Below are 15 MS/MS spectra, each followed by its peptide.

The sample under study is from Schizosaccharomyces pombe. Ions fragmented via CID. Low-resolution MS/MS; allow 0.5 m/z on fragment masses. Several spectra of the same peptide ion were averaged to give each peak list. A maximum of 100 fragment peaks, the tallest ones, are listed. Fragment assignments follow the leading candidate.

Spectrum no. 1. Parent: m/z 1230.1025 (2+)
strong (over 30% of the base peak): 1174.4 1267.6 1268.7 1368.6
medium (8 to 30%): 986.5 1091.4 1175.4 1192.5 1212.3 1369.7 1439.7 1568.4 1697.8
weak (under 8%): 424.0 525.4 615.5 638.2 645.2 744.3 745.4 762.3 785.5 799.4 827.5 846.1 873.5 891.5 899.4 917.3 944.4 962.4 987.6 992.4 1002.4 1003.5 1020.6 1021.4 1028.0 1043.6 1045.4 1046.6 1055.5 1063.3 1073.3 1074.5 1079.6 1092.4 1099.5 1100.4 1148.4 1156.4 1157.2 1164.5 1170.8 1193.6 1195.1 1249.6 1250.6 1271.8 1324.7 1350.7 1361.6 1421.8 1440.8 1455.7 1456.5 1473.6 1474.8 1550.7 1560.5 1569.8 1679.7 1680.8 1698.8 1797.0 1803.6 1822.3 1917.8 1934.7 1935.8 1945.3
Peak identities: {"y6": 638.2, "y7 +F": 785.5, "y8 +N": 899.4, "y9 +S": 986.5, "y10 +L": 1099.5, "y12 +PA": 1267.6, "y13 +T": 1368.6, "y14 +A": 1439.7, "y16 +EE": 1697.8, "b7": 762.3, "b10 +EEA": 1091.4, "b11 +T": 1192.5, "b14 +PAL": 1473.6, "y12-H2O": 1249.6, "y12-NH3": 1250.6, "y13-H2O": 1350.7, "y15-H2O": 1550.7, "y16-H2O": 1679.7, "b6-H2O": 645.2, "b7-H2O": 744.3, "b9-H2O": 1002.4, "b10-H2O": 1073.3, "b11-H2O": 1174.4, "b14-H2O": 1455.7, "b18-NH3": 1917.8, "a11": 1164.5, "b7-H2O isotope": 745.4, "y9 isotope": 987.6, "b9-H2O isotope": 1003.5, "b10-H2O isotope": 1074.5, "b10 isotope": 1092.4, "y10 isotope": 1100.4, "b11-H2O isotope": 1175.4, "b11 isotope": 1193.6, "y12 isotope": 1268.7, "y13 isotope": 1369.7, "y14 isotope": 1440.8, "b14-H2O isotope": 1456.5, "y16 isotope": 1698.8}
Candidate: ESGIEFVEEATPALSNFITYGGK
Posterior probability: 99%
Elemental formula: C111H167N25O38 | Protein: Probable importin c550.11 (SPCC550.11, O59809)

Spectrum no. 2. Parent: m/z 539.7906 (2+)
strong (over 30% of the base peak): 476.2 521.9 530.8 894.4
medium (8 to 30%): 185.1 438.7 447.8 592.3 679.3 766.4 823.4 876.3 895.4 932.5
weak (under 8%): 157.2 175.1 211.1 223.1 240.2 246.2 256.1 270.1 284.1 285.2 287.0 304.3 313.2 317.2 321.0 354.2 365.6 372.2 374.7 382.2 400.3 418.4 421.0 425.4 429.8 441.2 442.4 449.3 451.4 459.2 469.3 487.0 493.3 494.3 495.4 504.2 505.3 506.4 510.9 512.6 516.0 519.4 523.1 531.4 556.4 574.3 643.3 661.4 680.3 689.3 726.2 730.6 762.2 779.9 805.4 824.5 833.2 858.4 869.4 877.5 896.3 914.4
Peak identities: {"y5": 505.3, "y6 +S": 592.3, "y7 +S": 679.3, "y8 +S": 766.4, "y9 +G": 823.4, "y10 +A": 894.4, "y10++": 447.8, "y11++ +I": 504.2, "b2 +AI": 185.1, "b3 +A": 256.1, "b4 +G": 313.2, "b11": 932.5, "y10-H2O++": 438.7, "b5-H2O": 382.2, "b6-H2O": 469.3, "b11-H2O": 914.4, "a2": 157.2, "a5": 372.2, "parent-H2O++": 530.8, "y5 isotope": 506.4, "y7 isotope": 680.3, "y9 isotope": 824.5, "y10 isotope": 895.4}
Candidate: AIAGSSSSTAVK
Posterior probability: 99%
Elemental formula: C44H79N13O18 | Protein: DNA topoisomerase 2 (top2, P08096)

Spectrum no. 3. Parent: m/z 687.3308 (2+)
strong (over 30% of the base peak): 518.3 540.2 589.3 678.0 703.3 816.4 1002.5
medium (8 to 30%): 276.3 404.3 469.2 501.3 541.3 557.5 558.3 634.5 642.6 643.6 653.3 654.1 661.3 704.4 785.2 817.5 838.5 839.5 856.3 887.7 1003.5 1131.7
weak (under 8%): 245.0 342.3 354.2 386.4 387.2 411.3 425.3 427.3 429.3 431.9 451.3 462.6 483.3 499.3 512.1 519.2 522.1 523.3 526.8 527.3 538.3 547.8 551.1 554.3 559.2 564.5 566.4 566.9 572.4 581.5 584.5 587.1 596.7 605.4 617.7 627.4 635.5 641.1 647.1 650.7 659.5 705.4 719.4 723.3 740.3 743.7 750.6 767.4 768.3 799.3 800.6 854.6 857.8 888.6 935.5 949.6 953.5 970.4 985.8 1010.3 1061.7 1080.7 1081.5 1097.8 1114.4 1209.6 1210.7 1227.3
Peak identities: {"y2 +EK": 276.3, "y3 +Q": 404.3, "y4 +N": 518.3, "y5 +A": 589.3, "y6 +N": 703.3, "y7 +L": 816.4, "y8 +A": 887.7, "y9 +D": 1002.5, "y10 +E": 1131.7, "b5": 558.3, "b7 +LN": 785.2, "b8 +A": 856.3, "b9 +N": 970.4, "y3-NH3": 387.2, "y4-NH3": 501.3, "y10-H2O++": 557.5, "b3-H2O": 354.2, "b4-H2O": 469.2, "b5-H2O": 540.2, "b6-H2O": 653.3, "b7-H2O": 767.4, "b7-NH3": 768.3, "b8-H2O": 838.5, "b9-NH3": 953.5, "b10-NH3": 1081.5, "b11-H2O": 1209.6, "parent-H2O++": 678.0, "y4 isotope": 519.2, "b5-H2O isotope": 541.3, "b5 isotope": 559.2, "y6 isotope": 704.4, "y7 isotope": 817.5, "y8 isotope": 888.6, "y9 isotope": 1003.5}
Candidate: ELEDALNANQEK
Posterior probability: 99%
Elemental formula: C56H92N16O24 | Protein: Heterochromatin silencing protein rss1 (rss1, Q10214)

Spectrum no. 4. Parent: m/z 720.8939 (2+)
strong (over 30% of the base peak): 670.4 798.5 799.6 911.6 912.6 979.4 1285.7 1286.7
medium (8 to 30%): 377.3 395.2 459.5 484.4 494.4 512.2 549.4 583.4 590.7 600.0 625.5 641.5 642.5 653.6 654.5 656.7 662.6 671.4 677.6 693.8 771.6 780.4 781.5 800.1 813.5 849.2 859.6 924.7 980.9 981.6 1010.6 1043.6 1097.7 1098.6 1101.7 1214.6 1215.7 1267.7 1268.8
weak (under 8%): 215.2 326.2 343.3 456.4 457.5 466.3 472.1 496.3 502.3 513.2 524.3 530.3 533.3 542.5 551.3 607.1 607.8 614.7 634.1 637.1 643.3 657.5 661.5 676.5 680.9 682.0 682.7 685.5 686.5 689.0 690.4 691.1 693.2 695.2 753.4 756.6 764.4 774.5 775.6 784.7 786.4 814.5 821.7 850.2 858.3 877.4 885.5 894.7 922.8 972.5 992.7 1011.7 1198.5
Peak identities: {"y4": 496.3, "y5 +S": 583.4, "y6 +S": 670.4, "y7 +Q": 798.5, "y8 +I": 911.6, "y8++": 456.4, "y9 +V": 1010.6, "y10 +S": 1097.7, "y10++": 549.4, "y11++ +T": 600.0, "y12++ +L": 656.7, "b5": 530.3, "b7 +IQ": 771.6, "b10 +SSR": 1101.7, "b11 +L": 1214.6, "b12 +A": 1285.7, "y9-H2O": 992.7, "b3-H2O": 326.2, "b6-H2O": 625.5, "b7-H2O": 753.4, "b12-H2O": 1267.7, "a2": 215.2, "a5": 502.3, "y6 isotope": 671.4, "y7 isotope": 799.6, "y8 isotope": 912.6, "y9 isotope": 1011.7, "y10 isotope": 1098.6, "b11 isotope": 1215.7, "b12-H2O isotope": 1268.8, "b12 isotope": 1286.7}
Candidate: ELTSVIQSSRLAH
Posterior probability: 99%
Elemental formula: C61H105N19O21

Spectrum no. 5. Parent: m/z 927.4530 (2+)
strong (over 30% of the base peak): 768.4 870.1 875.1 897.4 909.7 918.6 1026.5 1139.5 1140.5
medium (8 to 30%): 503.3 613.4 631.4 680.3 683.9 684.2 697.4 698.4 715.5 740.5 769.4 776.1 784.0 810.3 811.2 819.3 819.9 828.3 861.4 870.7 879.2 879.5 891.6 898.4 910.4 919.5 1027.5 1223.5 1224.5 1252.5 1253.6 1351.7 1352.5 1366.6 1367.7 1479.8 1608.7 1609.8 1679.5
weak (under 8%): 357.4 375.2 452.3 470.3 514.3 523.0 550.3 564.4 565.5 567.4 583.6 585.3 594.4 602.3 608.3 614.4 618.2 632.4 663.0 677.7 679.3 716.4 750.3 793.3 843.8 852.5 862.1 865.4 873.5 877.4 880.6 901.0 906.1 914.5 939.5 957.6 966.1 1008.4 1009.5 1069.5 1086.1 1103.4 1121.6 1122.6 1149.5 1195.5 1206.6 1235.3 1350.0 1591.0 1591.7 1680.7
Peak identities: {"y4": 503.3, "y5 +Q": 631.4, "y6 +H": 768.4, "y7 +E": 897.4, "y8 +E": 1026.5, "y9 +L": 1139.5, "y10 +I": 1252.5, "y11 +N": 1366.6, "y11++": 683.9, "y13++ +SL": 784.0, "y14++ +A": 819.3, "y15++ +T": 870.1, "b6": 602.3, "b7 +I": 715.5, "b8 +L": 828.3, "b9 +E": 957.6, "b11 +EH": 1223.5, "b12 +Q": 1351.7, "b14 +QE": 1608.7, "y5-H2O": 613.4, "y6-H2O": 750.3, "y7-H2O": 879.5, "y8-H2O": 1008.4, "y9-H2O": 1121.6, "y9-NH3": 1122.6, "b5-H2O": 470.3, "b6-NH3": 585.3, "b7-H2O": 697.4, "b9-H2O": 939.5, "b10-NH3": 1069.5, "b11-NH3": 1206.6, "b14-NH3": 1591.7, "y12++ or b13++": 740.5, "b8-H2O or y14-H2O++": 810.3, "y12 or b13": 1479.8, "parent-H2O++": 918.6, "y5 isotope": 632.4, "b7 isotope": 716.4, "y6 isotope": 769.4, "y7-H2O isotope": 880.6, "y7 isotope": 898.4, "y8 isotope": 1027.5, "y9 isotope": 1140.5, "b11 isotope": 1224.5, "y10 isotope": 1253.6, "b12 isotope": 1352.5, "y11 isotope": 1367.7, "b14 isotope": 1609.8}
Candidate: DTASLNILEEHQQEAR
Posterior probability: 99%
Elemental formula: C76H124N24O30 | Protein: Staphylococcal nuclease domain-containing protein 1 (snd1, Q9Y7U7)

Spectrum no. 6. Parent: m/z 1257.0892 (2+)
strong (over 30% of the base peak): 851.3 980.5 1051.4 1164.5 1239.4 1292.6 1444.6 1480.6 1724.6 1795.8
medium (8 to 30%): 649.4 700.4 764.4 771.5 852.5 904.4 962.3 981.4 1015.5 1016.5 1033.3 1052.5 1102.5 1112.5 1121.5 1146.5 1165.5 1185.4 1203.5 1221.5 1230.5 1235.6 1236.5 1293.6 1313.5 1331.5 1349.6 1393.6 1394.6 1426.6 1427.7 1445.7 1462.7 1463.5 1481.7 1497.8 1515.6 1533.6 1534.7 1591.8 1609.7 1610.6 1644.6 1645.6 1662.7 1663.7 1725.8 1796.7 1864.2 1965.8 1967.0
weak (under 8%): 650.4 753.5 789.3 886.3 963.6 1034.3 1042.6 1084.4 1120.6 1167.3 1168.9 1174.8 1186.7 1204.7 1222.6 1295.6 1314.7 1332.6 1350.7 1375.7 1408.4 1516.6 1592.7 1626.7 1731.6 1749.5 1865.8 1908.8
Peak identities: {"y5": 649.4, "y6 +D": 764.4, "y7 +S": 851.3, "y8 +E": 980.5, "y9 +A": 1051.4, "y10 +L": 1164.5, "y11 +A": 1235.6, "y12 +G": 1292.6, "y13 +T": 1393.6, "y14 +S": 1480.6, "y15 +E": 1609.7, "y16 +D": 1724.6, "y17 +A": 1795.8, "y18 +L": 1908.8, "y19 +G": 1965.8, "y21++ +FE": 1121.5, "b8": 789.3, "b9 +D": 904.4, "b10 +E": 1033.3, "b11 +S": 1120.6, "b12 +T": 1221.5, "b14 +GA": 1349.6, "b15 +L": 1462.7, "b16 +A": 1533.6, "b17 +E": 1662.7, "y8-H2O": 962.3, "y10-H2O": 1146.5, "y13-H2O": 1375.7, "b7-H2O": 700.4, "b9-H2O": 886.3, "b10-H2O": 1015.5, "b11-H2O": 1102.5, "b12-H2O": 1203.5, "b14-H2O": 1331.5, "b15-H2O": 1444.6, "b16-H2O": 1515.6, "b18-H2O": 1731.6, "y5 isotope": 650.4, "y8 isotope": 981.4, "b10-H2O isotope": 1016.5, "y9 isotope": 1052.5, "y10 isotope": 1165.5, "b12-H2O isotope": 1204.7, "b12 isotope": 1222.6, "y11 isotope": 1236.5, "y12 isotope": 1293.6, "b14-H2O isotope": 1332.6, "b14 isotope": 1350.7, "y13 isotope": 1394.6, "b15-H2O isotope": 1445.7, "b15 isotope": 1463.5, "y14 isotope": 1481.7, "b16-H2O isotope": 1516.6, "b16 isotope": 1534.7, "y15 isotope": 1610.6, "b17 isotope": 1663.7, "y17 isotope": 1796.7, "y19 isotope": 1967.0}
Candidate: GTIFEGLADESTGALAESDC[+57.0215]QLTK
Posterior probability: 99%
Elemental formula: C105H169N27O42S | Protein: Sulfite reductase [NADPH] subunit beta (sir1, Q1K9C2)

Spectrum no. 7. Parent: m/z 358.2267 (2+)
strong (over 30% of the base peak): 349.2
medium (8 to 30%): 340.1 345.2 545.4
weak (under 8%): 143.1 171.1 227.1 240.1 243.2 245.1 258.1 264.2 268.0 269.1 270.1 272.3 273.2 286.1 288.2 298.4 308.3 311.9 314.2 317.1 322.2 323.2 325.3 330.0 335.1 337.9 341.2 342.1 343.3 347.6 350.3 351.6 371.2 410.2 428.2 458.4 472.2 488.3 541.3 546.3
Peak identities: {"y2 +IR": 288.2, "y3 +G": 345.2, "y4 +L": 458.4, "y5 +S": 545.4, "b2 +GL": 171.1, "b4 +SL": 371.2, "y2-H2O": 270.1, "y5-H2O++": 264.2, "a2": 143.1, "a4": 343.3, "parent-H2O++": 349.2, "y5 isotope": 546.3}
Candidate: GLSLGIR
Posterior probability: 95%
Elemental formula: C31H58N10O9 | Protein: ATP synthase subunit a (atp6, P21535)

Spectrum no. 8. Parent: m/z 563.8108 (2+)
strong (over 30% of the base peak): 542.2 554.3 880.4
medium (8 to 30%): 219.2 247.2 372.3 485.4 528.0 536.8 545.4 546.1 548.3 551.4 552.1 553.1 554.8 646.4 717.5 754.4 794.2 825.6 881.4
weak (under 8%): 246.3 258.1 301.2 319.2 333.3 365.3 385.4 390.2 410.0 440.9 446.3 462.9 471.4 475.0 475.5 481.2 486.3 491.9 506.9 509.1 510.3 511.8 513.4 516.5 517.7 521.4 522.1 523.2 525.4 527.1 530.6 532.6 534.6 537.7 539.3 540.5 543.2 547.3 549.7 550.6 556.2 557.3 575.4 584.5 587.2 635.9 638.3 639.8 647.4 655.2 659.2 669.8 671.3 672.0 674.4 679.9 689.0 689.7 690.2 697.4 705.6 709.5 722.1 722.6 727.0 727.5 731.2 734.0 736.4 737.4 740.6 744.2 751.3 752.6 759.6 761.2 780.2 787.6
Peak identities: {"y3 +SVK": 333.3, "y4 +L": 446.3, "y5 +E": 575.4, "y6 +A": 646.4, "y7 +A": 717.5, "y8 +Y": 880.4, "b2 +FV": 247.2, "b4 +YA": 481.2, "b5 +A": 552.1, "b7 +EL": 794.2, "a2": 219.2, "parent-H2O++": 554.8, "y6 isotope": 647.4}
Candidate: FVYAAELSVK
Posterior probability: 99%
Elemental formula: C54H83N11O15 | Protein: Pyruvylated Gal-beta-1,3-epitope synthesis protein 2 (pvg2, O14001)

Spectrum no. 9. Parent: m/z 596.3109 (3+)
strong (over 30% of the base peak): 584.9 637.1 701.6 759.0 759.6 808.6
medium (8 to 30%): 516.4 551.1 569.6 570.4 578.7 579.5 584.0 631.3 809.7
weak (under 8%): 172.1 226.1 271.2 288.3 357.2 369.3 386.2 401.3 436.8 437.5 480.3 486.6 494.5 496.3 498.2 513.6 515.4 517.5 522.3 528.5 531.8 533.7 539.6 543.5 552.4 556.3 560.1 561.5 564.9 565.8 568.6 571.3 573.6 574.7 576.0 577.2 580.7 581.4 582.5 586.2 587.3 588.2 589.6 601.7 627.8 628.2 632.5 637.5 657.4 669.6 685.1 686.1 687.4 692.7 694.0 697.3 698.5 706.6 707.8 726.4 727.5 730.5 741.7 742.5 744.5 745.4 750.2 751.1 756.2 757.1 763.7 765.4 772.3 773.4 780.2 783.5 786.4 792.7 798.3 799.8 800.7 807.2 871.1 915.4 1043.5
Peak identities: {"y2 +LR": 288.3, "y4 +DI": 516.4, "y5 +D": 631.3, "y6 +L": 744.5, "y8++ +DK": 494.5, "y9++ +L": 551.1, "y11++ +AT": 637.1, "y12++ +E": 701.6, "y13++ +D": 759.0, "y14++ +V": 808.6, "b2 +GN": 172.1, "b4 +VD": 386.2, "b5 +E": 515.4, "b6 +A": 586.2, "b10": 1043.5, "b11++ +L": 578.7, "y4 isotope": 517.5, "y6 isotope": 745.4}
Candidate: GNVDEATLDKLDDILR
Posterior probability: 99%
Elemental formula: C75H127N21O29 | Protein: Pentatricopeptide repeat-containing protein 8, mitochondrial (ppr8, O94615)

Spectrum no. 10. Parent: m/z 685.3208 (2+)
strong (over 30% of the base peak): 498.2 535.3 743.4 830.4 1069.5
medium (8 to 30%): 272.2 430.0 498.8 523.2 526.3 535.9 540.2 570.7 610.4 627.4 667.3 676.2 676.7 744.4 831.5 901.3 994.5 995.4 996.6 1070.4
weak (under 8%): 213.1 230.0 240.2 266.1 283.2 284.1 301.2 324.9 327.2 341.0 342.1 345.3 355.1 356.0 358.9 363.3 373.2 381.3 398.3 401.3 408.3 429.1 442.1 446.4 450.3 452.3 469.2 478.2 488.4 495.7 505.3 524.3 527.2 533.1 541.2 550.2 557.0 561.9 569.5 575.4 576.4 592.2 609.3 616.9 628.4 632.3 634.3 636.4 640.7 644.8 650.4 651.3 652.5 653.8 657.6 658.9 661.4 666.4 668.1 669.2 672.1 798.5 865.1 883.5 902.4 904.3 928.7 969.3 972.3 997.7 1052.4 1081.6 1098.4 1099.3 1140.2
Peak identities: {"y2 +PR": 272.2, "y3 +E": 401.3, "y5 +SS": 575.4, "y7 +PA": 743.4, "y8 +S": 830.4, "y9 +A": 901.3, "y11 +PA": 1069.5, "y11++": 535.3, "y12++ +A": 570.7, "b2 +DN": 230.0, "b3 +A": 301.2, "b5 +PA": 469.2, "b6 +A": 540.2, "b7 +S": 627.4, "b11": 969.3, "b12 +E": 1098.4, "y9-H2O": 883.5, "y11-H2O++": 526.3, "b2-NH3": 213.1, "b3-NH3": 284.1, "b5-NH3": 452.3, "b6-NH3": 523.2, "b7-H2O": 609.3, "parent-H2O++": 676.2, "b6-NH3 isotope": 524.3, "b6 isotope": 541.2, "y5 isotope": 576.4, "y7 isotope": 744.4, "y8 isotope": 831.5, "y9 isotope": 902.4, "y11 isotope": 1070.4, "b12 isotope": 1099.3}
Candidate: DNAPAASPASSEPR
Posterior probability: 99%
Elemental formula: C55H88N18O23 | Protein: E3 ubiquitin-protein ligase pub1 (pub1, Q92462)

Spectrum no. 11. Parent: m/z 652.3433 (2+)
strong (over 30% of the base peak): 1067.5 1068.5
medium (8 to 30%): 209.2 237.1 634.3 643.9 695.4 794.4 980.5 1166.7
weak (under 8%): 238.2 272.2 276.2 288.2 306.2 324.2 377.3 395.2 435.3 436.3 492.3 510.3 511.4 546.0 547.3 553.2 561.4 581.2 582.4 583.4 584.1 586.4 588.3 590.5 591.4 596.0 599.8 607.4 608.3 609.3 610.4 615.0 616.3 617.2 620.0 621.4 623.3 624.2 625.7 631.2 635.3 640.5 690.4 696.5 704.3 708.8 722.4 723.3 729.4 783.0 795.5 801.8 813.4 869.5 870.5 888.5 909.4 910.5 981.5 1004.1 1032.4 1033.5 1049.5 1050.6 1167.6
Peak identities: {"y2 +PR": 272.2, "y3 +Y": 435.3, "y4 +F": 582.4, "y5 +L": 695.4, "y6 +V": 794.4, "y7 +D": 909.4, "y8 +A": 980.5, "y9 +S": 1067.5, "y10 +V": 1166.7, "b2 +HV": 237.1, "b5 +SAD": 510.3, "b6 +V": 609.3, "b7 +L": 722.4, "b8 +F": 869.5, "b9 +Y": 1032.4, "y9-H2O": 1049.5, "b6-H2O": 591.4, "a2": 209.2, "y3 isotope": 436.3, "b5 isotope": 511.4, "y4 isotope": 583.4, "b6 isotope": 610.4, "y5 isotope": 696.5, "b7 isotope": 723.3, "y6 isotope": 795.5, "b8 isotope": 870.5, "y7 isotope": 910.5, "y8 isotope": 981.5, "b9 isotope": 1033.5, "y9 isotope": 1068.5, "y10 isotope": 1167.6}
Candidate: HVSADVLFYPR
Posterior probability: 99%
Elemental formula: C61H90N16O16 | Protein: Single-stranded DNA-binding protein rim1, mitochondrial (rim1, O14087)

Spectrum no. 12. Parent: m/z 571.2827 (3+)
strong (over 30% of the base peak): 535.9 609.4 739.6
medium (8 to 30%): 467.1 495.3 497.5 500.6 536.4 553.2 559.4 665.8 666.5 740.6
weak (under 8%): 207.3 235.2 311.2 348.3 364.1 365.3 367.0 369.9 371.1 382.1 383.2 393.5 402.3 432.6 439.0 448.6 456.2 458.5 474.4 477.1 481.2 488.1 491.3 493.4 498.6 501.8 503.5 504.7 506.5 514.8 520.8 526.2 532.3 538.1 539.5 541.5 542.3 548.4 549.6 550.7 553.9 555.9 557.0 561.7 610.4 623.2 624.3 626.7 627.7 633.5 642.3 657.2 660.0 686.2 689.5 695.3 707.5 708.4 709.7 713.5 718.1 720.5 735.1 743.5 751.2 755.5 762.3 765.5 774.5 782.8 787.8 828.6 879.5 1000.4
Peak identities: {"y8++": 500.6, "y9++ +A": 535.9, "y10++ +F": 609.4, "y11++ +L": 665.8, "y12++ +F": 739.6, "b2 +FS": 235.2, "b3 +F": 382.1, "b4 +L": 495.3, "b5 +F": 642.3, "b9++": 559.4, "b3-H2O": 364.1, "b5-H2O": 624.3, "b6-H2O": 695.3, "b3-H2O isotope": 365.3, "b3 isotope": 383.2}
Candidate: FSFLFAPM[+15.9949]C[+57.0215]HPTLK
Posterior probability: 99%
Elemental formula: C81H118N18O19S2 | Protein: Anthranilate phosphoribosyltransferase (trp4, O60122)

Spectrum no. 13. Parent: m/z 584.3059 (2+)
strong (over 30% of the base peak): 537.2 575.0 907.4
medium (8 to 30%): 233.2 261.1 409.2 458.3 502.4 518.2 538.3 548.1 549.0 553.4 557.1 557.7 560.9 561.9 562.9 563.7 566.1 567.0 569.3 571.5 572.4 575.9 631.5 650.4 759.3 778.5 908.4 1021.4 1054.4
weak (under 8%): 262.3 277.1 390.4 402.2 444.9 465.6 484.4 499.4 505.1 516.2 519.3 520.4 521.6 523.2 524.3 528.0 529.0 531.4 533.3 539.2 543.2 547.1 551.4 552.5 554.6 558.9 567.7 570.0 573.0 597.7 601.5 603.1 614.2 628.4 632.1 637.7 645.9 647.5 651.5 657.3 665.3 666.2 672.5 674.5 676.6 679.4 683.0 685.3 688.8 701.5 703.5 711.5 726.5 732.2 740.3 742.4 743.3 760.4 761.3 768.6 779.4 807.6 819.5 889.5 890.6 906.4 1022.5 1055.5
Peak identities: {"y3 +FDK": 409.2, "y4 +Q": 537.2, "y5 +I": 650.4, "y6 +Q": 778.5, "y7 +E": 907.4, "y8 +F": 1054.4, "b2 +IF": 261.1, "b4 +EQ": 518.2, "b5 +I": 631.5, "b6 +Q": 759.3, "b7 +F": 906.4, "b8 +D": 1021.4, "y6-NH3": 761.3, "b5-NH3": 614.2, "b6-NH3": 742.4, "a2": 233.2, "parent-H2O++": 575.0, "y4 isotope": 538.3, "y5 isotope": 651.5, "b6-NH3 isotope": 743.3, "y6 isotope": 779.4, "y7 isotope": 908.4, "b8 isotope": 1022.5, "y8 isotope": 1055.5}
Candidate: IFEQIQFDK
Posterior probability: 99%
Elemental formula: C55H82N12O16 | Protein: Uncharacterized protein C5H10.12c (SPAC5H10.12c, Q09680)

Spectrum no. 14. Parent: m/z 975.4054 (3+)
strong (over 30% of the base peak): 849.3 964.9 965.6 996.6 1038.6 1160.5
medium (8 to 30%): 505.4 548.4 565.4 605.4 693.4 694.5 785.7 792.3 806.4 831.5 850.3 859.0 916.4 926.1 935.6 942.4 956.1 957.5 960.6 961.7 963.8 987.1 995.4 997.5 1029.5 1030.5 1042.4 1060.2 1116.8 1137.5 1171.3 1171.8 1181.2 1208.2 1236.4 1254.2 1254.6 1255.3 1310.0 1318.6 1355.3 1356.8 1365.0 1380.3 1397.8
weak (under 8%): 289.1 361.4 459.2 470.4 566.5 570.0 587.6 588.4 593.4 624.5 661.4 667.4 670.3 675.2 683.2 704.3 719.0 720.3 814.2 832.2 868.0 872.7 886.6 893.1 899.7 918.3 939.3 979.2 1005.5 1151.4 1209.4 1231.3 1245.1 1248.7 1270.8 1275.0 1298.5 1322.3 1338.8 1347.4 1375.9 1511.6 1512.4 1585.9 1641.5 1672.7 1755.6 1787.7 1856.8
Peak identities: {"y2 +NR": 289.1, "y4 +FE": 565.4, "y5 +Q": 693.4, "y6 +L": 806.4, "y7 +E": 935.6, "y9 +SD": 1137.5, "y11++ +SD": 670.3, "y13++ +DD": 785.7, "y14++ +F": 859.0, "y15++ +D": 916.4, "y16++ +P": 964.9, "y17++ +F": 1038.6, "y19++ +DE": 1160.5, "b5": 605.4, "b6 +D": 720.3, "b7 +E": 849.3, "b8 +F": 996.6, "b14": 1672.7, "b15 +D": 1787.7, "b17++ +SD": 995.4, "b18++ +E": 1060.2, "b19++ +L": 1116.8, "b21++ +QF": 1254.2, "b22++ +E": 1318.6, "y4-NH3": 548.4, "y16-H2O++": 956.1, "y17-H2O++": 1029.5, "y23-H2O++": 1380.3, "b7-H2O": 831.5, "b16-H2O": 1856.8, "b21-H2O++": 1245.1, "y4 isotope": 566.5, "b7 isotope": 850.3, "b8 isotope": 997.5}
Candidate: FQTEVDEFPDFDDSDSDELQFENR
Posterior probability: 99%
Elemental formula: C126H174N30O51 | Protein: Uncharacterized protein C1795.12c (SPCC1795.12c, O59776)

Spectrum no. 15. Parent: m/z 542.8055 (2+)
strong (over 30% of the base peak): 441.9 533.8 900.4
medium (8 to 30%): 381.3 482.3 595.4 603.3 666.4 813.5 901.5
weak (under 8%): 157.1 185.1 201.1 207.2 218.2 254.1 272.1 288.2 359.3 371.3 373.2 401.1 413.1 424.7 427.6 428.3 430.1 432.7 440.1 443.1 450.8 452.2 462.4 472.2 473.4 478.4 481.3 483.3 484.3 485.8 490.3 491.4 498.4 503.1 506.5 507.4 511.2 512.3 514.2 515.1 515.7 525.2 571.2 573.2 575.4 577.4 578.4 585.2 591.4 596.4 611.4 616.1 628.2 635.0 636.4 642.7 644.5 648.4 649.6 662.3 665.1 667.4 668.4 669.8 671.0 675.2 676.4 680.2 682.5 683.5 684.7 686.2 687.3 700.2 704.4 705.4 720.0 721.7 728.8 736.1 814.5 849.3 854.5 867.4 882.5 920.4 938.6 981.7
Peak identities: {"y3 +YAK": 381.3, "y4 +T": 482.3, "y5 +L": 595.4, "y6 +A": 666.4, "y7 +F": 813.5, "y8 +S": 900.4, "y8++": 450.8, "y9++ +L": 507.4, "b2 +AL": 185.1, "b3 +S": 272.1, "b5 +FA": 490.3, "b6 +L": 603.3, "b7 +T": 704.4, "b8 +Y": 867.4, "b9 +A": 938.6, "y8-H2O": 882.5, "y8-H2O++": 441.9, "b5-H2O": 472.2, "parent-H2O++": 533.8, "b5-H2O isotope": 473.4, "y4 isotope": 483.3, "y5 isotope": 596.4, "y6 isotope": 667.4, "b7 isotope": 705.4, "y7 isotope": 814.5, "y8 isotope": 901.5}
Candidate: ALSFALTYAK
Posterior probability: 99%
Elemental formula: C52H81N11O14 | Protein: Alanine--tRNA ligase (ala1, O13914)